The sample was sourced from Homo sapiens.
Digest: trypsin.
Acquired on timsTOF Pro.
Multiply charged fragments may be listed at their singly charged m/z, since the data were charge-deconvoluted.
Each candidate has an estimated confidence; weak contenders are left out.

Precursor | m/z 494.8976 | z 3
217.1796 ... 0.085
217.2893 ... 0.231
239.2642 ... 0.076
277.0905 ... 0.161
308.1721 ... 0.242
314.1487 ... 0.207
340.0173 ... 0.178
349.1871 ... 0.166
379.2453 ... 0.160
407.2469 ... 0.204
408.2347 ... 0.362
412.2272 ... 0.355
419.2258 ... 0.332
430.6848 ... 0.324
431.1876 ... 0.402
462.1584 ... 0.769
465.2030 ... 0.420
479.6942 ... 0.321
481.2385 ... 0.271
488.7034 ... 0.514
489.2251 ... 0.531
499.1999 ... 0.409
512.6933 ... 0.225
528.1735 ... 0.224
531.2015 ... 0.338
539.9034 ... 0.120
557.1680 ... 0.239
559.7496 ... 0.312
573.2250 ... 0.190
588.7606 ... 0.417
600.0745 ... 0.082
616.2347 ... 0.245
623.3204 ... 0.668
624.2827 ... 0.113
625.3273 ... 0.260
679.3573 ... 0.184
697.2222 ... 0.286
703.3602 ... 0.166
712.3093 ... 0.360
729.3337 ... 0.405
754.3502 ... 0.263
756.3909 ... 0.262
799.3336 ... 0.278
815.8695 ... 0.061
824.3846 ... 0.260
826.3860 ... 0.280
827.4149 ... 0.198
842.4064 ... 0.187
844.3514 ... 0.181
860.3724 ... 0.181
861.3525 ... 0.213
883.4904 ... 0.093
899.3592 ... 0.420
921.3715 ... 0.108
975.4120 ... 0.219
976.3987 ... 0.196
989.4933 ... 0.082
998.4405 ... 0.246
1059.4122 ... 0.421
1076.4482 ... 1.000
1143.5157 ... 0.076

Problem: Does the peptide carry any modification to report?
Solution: Yes, it bears deamidation on N6.

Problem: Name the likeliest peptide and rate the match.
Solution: HVAVTN(+0.98)MNEHSSR - confident

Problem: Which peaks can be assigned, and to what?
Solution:
349.1871 y3
729.3337 y6
860.3724 y7
430.6848 y7^2+
975.4120 y8
1076.4482 y9
308.1721 b3
407.2469 b4
623.3204 b6
754.3502 b7
712.3093 y6-NH3
479.6942 y8-NH3^2+
1059.4122 y9-NH3
379.2453 a4
489.2251 parent-NH3^3+

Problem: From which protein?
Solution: Kinesin-1 heavy chain (KIF5B, P33176), residues 191 to 203 (other genes whose proteins hold it: 2).